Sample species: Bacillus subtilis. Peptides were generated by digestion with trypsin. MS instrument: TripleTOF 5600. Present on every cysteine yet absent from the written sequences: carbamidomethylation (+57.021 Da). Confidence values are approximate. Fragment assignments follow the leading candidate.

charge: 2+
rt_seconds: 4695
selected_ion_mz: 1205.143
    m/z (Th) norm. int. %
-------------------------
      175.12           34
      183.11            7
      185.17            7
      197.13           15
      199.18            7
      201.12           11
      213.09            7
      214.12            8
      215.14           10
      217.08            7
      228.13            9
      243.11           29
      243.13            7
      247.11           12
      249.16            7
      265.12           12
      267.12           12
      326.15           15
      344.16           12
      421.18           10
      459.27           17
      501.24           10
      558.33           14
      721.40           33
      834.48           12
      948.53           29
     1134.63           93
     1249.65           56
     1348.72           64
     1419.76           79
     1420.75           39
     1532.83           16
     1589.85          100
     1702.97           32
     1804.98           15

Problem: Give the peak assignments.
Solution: 175.12 is y1, 183.11 is internal-TV-H2O, 197.13 is internal-TI-H2O, 201.12 is internal-TV, 214.12 is internal-VN, 215.14 is internal-TI, 228.13 is internal-NI, 243.11 is internal-NQ, 247.11 is b2-H2O, 265.12 is b2, 326.15 is internal-NQT-H2O, 344.16 is internal-NQT, 459.27 is y4, 558.33 is y5, 721.40 is y6, 834.48 is y7, 948.53 is y8, 1134.63 is y10, 1249.65 is y11, 1348.72 is y12, 1419.76 is y13, 1532.83 is y14, 1589.85 is y15, 1702.97 is y16

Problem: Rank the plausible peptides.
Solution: YTVNQTIGLAVDSVNIYVQGVR
Estimated confidence: 0.99
Close rivals: none

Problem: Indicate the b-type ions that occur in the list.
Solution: b2.

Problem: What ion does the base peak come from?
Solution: Identity of m/z 1589.85: y15 - the last 15 residues (GLAVDSVNIYVQGVR), charge 1+.